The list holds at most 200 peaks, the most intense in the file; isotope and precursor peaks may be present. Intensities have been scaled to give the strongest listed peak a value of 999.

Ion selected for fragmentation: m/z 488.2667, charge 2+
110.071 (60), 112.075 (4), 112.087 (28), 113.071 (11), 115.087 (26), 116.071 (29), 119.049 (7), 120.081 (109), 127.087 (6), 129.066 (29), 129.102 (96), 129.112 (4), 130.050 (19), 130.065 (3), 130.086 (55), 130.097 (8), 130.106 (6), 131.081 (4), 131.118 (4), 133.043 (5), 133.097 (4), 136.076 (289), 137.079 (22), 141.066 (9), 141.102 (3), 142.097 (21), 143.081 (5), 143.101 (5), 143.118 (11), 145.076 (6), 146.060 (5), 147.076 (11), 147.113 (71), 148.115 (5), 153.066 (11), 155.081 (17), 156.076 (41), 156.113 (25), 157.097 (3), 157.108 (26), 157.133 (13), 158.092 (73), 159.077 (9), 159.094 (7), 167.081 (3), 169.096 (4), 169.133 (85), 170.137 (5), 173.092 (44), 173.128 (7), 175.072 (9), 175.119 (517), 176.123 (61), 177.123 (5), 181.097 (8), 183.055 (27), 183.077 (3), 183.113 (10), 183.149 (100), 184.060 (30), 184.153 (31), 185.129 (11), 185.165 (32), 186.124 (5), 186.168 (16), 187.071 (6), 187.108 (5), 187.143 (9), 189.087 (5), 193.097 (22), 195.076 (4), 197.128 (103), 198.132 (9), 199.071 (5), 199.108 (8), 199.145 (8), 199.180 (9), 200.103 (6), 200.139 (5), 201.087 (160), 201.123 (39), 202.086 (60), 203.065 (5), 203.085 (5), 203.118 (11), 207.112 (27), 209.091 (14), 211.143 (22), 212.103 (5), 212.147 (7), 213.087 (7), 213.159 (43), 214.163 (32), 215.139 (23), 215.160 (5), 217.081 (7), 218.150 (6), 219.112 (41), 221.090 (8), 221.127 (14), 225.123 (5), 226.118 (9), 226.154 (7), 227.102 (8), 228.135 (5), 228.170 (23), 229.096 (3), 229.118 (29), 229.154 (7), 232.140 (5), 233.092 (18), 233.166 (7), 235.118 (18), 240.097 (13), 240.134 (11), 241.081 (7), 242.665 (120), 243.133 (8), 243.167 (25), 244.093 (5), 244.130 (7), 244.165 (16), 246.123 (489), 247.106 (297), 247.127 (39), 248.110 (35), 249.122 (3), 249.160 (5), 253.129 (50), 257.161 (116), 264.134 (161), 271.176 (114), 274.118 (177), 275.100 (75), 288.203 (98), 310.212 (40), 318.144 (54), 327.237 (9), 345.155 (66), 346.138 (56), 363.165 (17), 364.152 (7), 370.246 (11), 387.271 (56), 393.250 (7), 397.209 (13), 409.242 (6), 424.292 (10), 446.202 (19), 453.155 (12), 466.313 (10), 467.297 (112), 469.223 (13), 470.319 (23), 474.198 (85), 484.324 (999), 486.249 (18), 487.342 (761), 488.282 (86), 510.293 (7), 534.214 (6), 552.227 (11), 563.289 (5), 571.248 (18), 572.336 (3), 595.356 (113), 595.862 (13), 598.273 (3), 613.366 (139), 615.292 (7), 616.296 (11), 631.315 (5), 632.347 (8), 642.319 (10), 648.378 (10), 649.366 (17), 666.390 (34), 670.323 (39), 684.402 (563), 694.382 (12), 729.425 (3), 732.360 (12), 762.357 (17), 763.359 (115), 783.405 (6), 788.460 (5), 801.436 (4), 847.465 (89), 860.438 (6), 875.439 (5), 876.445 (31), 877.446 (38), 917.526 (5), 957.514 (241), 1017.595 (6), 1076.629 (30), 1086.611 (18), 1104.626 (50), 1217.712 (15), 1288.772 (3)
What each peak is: immonium R-NH3 (112.087); immonium R (129.112); immonium Y (136.076); immonium Y 13C (137.079); y1-H2O (157.108); y1-NH3 (158.092); y1-NH3 13C (159.094); internal PV-CO (169.133); internal PV-CO 13C (170.137); internal AE-CO (173.092); y1 (175.119); y1 13C (176.123); internal AE-H2O (183.077); internal VL-CO (185.165); internal PV (197.128); internal PV 13C (198.132); internal EP-CO (199.108); internal AE (201.087); internal EP-H2O (209.091); internal VL (213.159); internal EP (227.102); y4 2+ (242.665); y4 2+ 13C (243.167); a2 (264.134); y2-NH3 (271.176); b2-H2O (274.118); b2-NH3 (275.100); y2 (288.203); internal PVL (310.212); b3-H2O (345.155); b3-NH3 (346.138); b3 (363.165); internal YAE (364.152); y3-NH3 (370.246); y3 (387.271); internal AEPV (397.209); y4-H2O (466.313); y4-NH3 (467.297); b4-H2O (474.198); y4 (484.324); b5-H2O (571.248); y5-H2O (595.356); y5 (613.366); y6-H2O (666.390); b6-H2O (670.323); y6 (684.402); b7-H2O (783.405); y7 (847.465)
Best hit: QYAEPVLR 99%
Chemical formula: C44H70N12O13; Error: +0.3 ppm; Share of listed intensity explained: 52%; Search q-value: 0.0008; Protein: E3 ubiquitin-protein ligase listerin (LOC126912747, A0A9R0EBW1); Stretches of unproven order: none

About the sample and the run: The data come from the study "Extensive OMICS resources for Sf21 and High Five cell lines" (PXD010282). The study's record names Spodoptera frugiperda and Trichoplusia ni. Proteins were digested with trypsin. The software merged each recognised isotope cluster into one peak at charge 1.